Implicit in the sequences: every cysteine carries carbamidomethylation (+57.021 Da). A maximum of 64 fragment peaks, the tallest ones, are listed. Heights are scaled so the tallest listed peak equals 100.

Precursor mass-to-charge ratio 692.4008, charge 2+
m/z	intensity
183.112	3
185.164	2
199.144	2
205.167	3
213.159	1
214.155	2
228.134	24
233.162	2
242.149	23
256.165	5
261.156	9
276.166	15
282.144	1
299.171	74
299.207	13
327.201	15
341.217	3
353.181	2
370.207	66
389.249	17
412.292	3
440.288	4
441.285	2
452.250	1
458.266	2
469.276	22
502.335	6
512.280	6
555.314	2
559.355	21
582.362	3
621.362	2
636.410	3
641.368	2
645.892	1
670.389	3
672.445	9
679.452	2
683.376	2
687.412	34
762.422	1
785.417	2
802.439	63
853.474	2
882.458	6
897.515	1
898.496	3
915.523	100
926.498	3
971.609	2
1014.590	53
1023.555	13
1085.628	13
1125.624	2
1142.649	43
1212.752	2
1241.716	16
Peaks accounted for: 185.164 (internal VI-CO), 213.159 (internal VI), 214.155 (a2), 228.134 (internal VGA), 242.149 (b2), 276.166 (y2), 299.171 (b3), 327.201 (internal VGAV), 341.217 (internal GAVI), 370.207 (b4), 389.249 (y3), 458.266 (y8(2+)), 469.276 (b5), 502.335 (y4), 559.355 (y5), 582.362 (b6), 621.362 (y12(2+)), 670.389 (y6-NH3), 687.412 (y6), 785.417 (y7-NH3), 802.439 (y7), 882.458 (b9), 897.515 (y8-H2O), 898.496 (y8-NH3), 915.523 (y8), 1014.590 (y9), 1085.628 (y10), 1125.624 (y11-NH3), 1142.649 (y11), 1241.716 (y12)
Likeliest peptide: [Carbamyl]-VVGAVIDQGLITR
How sure: 99%
Modifications: carbamylation on the N-terminus
Chemical formula: C60H106N18O19
Precursor error: -0.8 ppm
Backbone bonds with an ion: 11 of 12
Taxon: Homo sapiens
Neutral mass: 1382.787 Da

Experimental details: Taxonomy: Homo sapiens. Conditions of this sample: strain: BT-474; material: cultured breast cancer cells; extract: full proteome, hydrophilic strong anion exchange fractionation; fraction: 5. Cleaved with trypsin. The fragmentation method was HCD.